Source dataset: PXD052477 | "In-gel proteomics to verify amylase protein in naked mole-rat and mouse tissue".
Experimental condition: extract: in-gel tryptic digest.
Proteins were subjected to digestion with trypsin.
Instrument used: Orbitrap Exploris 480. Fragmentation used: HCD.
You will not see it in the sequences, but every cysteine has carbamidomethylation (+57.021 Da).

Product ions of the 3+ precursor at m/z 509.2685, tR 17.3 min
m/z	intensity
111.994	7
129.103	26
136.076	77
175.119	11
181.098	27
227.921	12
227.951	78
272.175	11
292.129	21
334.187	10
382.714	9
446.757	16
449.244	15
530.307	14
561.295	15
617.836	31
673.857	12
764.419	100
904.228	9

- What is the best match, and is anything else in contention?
  YQINDKPHNQIR [0.99]

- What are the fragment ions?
  136.076 imm Y | 175.119 y1 | 292.129 b2 | 334.187 y5++ | 382.714 y6++ | 446.757 y7++ | 530.307 y4 | 561.295 y9++ | 617.836 y10++ | 764.419 y6

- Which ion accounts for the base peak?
  The ion at m/z 764.419 is y6, corresponding to the last 6 residues (PHNQIR), charge 1+.

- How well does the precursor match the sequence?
  The error is +2.6 ppm, given a calculated m/z of 509.2672.

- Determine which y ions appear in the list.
  y1, y4, y5, y6, y7, y9 and y10.

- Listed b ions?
  b2.